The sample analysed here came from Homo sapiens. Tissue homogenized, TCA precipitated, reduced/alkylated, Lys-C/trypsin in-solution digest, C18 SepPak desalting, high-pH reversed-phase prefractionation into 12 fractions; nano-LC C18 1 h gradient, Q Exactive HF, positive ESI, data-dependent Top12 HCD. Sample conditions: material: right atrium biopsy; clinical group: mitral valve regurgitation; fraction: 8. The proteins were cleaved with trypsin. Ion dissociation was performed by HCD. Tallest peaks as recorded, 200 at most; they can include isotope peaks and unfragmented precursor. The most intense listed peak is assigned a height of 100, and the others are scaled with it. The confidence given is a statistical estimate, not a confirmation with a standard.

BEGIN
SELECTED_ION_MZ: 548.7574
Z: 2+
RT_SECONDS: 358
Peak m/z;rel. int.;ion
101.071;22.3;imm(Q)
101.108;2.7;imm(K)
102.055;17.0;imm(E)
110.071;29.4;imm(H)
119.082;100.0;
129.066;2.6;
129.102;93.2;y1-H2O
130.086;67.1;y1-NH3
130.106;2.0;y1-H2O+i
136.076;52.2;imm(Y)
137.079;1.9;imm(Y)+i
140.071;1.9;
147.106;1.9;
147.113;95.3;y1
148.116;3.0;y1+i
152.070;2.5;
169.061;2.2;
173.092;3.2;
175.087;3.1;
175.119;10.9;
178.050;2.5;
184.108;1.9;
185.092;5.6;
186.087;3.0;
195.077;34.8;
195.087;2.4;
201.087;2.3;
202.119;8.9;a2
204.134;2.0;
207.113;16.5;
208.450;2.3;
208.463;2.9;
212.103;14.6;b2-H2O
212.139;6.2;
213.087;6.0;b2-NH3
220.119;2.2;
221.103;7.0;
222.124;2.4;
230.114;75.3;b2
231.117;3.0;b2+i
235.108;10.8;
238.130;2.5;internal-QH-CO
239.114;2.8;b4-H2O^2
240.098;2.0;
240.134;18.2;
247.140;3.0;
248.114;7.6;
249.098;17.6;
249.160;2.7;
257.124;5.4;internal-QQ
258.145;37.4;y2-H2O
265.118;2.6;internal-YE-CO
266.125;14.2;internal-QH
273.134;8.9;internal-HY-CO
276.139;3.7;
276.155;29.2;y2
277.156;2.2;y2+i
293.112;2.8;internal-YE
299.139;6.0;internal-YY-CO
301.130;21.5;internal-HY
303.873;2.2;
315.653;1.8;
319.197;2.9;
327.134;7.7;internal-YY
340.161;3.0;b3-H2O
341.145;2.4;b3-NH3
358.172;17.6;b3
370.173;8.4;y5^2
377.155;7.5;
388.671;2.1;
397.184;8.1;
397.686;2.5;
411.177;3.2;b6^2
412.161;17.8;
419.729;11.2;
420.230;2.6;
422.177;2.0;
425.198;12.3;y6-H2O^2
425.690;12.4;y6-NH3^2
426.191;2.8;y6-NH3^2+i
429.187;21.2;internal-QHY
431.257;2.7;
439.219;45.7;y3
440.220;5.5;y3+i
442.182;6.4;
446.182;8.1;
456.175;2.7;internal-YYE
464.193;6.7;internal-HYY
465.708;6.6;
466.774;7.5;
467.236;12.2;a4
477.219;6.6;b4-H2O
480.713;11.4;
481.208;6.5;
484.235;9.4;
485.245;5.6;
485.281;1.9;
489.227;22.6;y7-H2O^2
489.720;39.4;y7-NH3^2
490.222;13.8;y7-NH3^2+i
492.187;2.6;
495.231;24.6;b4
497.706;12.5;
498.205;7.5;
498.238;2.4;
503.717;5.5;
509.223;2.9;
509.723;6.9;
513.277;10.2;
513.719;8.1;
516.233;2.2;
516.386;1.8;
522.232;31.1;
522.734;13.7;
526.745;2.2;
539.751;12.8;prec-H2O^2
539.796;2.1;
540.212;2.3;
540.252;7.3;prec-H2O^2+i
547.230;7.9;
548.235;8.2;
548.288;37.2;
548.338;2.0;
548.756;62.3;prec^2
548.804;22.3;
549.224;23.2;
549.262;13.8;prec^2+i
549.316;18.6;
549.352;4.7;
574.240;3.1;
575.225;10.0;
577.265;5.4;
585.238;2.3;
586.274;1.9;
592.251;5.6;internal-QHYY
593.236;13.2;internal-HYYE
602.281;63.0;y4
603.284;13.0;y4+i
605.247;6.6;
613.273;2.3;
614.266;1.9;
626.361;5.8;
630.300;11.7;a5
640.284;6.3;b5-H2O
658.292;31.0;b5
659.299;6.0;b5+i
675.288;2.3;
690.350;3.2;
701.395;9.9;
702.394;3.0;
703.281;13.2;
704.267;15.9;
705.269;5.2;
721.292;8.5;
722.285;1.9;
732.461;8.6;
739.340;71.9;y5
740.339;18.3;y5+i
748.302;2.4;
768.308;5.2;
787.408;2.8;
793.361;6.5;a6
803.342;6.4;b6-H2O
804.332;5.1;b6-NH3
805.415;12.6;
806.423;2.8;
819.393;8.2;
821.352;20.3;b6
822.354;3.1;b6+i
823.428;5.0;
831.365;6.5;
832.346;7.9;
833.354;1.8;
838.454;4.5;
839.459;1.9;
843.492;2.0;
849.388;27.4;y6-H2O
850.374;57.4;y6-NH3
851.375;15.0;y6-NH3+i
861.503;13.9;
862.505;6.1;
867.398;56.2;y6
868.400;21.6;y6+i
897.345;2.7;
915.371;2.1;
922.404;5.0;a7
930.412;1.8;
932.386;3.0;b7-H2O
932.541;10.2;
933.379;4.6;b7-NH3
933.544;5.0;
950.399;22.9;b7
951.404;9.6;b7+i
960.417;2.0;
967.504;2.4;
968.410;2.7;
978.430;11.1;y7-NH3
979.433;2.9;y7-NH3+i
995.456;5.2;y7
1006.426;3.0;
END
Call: TQQHYYEK
Reliability: confident, 99%
Elemental formula: C49H69N13O16; Calculated monoisotopic mass: 1095.4985 Da; Explained intensity: 63%; Bonds covered: 7 of 7; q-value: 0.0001; Stretches of unproven order: none